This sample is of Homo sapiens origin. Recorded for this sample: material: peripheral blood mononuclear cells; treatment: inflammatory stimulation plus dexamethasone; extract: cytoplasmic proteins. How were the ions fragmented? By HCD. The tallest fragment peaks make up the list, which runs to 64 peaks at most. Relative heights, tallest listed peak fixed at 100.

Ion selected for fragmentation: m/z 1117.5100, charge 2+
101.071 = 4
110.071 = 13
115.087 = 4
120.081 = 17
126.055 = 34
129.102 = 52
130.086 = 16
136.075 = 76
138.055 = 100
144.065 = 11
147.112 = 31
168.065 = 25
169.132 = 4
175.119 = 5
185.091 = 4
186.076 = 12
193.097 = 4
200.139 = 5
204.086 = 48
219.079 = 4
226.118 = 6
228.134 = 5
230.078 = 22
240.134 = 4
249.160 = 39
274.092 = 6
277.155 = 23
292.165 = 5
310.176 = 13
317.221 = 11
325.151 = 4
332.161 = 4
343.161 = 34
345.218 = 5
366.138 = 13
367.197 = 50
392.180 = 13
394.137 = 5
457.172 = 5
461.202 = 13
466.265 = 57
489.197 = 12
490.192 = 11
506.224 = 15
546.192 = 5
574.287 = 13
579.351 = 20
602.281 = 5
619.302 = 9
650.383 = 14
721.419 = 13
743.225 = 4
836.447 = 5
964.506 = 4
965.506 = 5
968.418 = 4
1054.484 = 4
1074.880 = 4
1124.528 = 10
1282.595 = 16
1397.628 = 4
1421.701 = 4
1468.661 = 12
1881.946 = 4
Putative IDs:
1) YIDNLM(+15.99)ADGTC(+57.02)QDAAIVGYK	0.99
Mods: oxidation on M6 and carbamidomethylation on C11 | Molecular formula: C95H148N24O34S2 | Calculated mass: 2233.0031 Da | Error: +1.0 ppm | Explained intensity: 60% | Bond coverage: 17 of 19 | Protein match: Profilin-1 (PFN1, P07737) | Position in protein: 7-26 | Taxon: Homo sapiens | Neutral mass: 2233.005 Da
Peak annotations: imm. Q 101.071 | y(1)-H2O 129.102 | y(1)-NH3 130.086 | imm. Y 136.075 | y(1) 147.112 | int NL-CO 200.139 | int M(+15.99)A 219.079 | int NL 228.134 | int DN 230.078 | a(2) 249.160 | b(2) 277.155 | y(2)-H2O 292.165 | y(2) 310.176 | int LM(+15.99)A 332.161 | int IDN 343.161 | y(3) 367.197 | b(3) 392.180 | y(4) 466.265 | b(4)-NH3 489.197 | int DNLM(+15.99) 490.192 | b(4) 506.224 | y(5) 579.351 | b(5)-NH3 602.281 | b(5) 619.302 | y(6) 650.383 | y(7) 721.419 | y(8) 836.447 | y(9) 964.506 | y(10) 1124.528 | y(12) 1282.595 | y(13) 1397.628 | y(14) 1468.661